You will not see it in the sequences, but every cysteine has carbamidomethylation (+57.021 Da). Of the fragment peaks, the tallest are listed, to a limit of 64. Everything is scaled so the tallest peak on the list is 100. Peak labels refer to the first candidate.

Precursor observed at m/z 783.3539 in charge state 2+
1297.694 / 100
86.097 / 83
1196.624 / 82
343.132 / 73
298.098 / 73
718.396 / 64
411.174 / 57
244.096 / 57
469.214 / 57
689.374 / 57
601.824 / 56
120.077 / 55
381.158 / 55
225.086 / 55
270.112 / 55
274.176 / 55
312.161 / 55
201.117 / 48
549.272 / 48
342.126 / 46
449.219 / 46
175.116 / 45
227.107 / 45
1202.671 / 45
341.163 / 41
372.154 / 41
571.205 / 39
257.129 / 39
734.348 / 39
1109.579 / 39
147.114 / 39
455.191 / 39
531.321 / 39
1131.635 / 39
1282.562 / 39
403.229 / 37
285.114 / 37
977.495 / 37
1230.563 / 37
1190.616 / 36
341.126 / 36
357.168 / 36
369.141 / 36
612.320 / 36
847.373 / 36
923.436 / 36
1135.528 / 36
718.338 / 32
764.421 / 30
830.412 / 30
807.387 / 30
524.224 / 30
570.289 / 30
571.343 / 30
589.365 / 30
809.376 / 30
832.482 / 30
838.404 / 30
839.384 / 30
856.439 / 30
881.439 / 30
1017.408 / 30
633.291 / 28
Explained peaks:
175.116 → y1 +R
718.396 → y5
881.439 → y6 +Y
298.098 → b2 +CH
411.174 → b3 +L
571.205 → b4 +C
343.132 → b5++ +N
86.097 → L/I immonium
Interpretation: CHLCNYACRRR
Conf.: 0.98
Formula: C61H100N26O17S3; Error: +0.7 ppm; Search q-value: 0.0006; Precursor neutral mass: 1564.693 Da

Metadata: The sample is from Homo sapiens. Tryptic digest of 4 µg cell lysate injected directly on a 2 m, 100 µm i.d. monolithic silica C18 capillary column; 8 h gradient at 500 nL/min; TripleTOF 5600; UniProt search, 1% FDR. The peptides result from digestion with trypsin. The spectra were recorded on TripleTOF 5600.